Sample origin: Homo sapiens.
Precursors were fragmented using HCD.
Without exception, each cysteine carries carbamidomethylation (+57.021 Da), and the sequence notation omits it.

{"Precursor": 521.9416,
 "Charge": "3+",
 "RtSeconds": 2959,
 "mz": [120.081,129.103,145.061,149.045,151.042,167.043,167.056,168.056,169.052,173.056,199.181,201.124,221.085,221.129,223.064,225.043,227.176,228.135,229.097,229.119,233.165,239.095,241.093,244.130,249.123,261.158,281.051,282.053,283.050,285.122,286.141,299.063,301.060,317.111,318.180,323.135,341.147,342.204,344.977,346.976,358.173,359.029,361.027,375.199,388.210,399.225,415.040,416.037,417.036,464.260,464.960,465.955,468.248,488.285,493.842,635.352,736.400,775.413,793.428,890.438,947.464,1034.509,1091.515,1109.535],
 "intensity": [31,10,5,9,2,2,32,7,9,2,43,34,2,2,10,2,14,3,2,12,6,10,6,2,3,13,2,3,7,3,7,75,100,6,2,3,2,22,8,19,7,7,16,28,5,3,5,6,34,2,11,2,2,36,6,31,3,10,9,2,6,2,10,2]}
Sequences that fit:
1. IIDLGSGN(+0.98)GTFLNNK: confident, 99%
Elemental formula: C68H110N18O24
Monoisotopic mass: 1562.7940 Da
Precursor mass error: +5.7 ppm
Matched intensity: 39%
Cleavages seen: 9 of 14
From protein: Smad nuclear-interacting protein 1 (SNIP1, Q8TAD8)
Protein positions: 328-342
Precursor neutral mass: 1562.803 Da
Order not fixed by the main ion series: G5-N8, N14-K15
Explained peaks: {"imm(F)": 120.081, "y1-H2O": 129.103, "a2": 199.181, "b2": 227.176, "y2-NH3": 244.130, "y2": 261.158, "internal DLG": 286.141, "internal GSGN(+0.98)": 317.111, "y5²⁺": 318.180, "b3": 342.204, "y3-NH3": 358.173, "y3": 375.199, "y7-H2O²⁺": 388.210, "internal IDLG": 399.225, "y4": 488.285, "y5": 635.352, "y6": 736.400, "y7-H2O": 775.413, "y7": 793.428, "y8-H2O": 890.438, "y9-H2O": 947.464, "y11-H2O": 1091.515, "y11": 1109.535}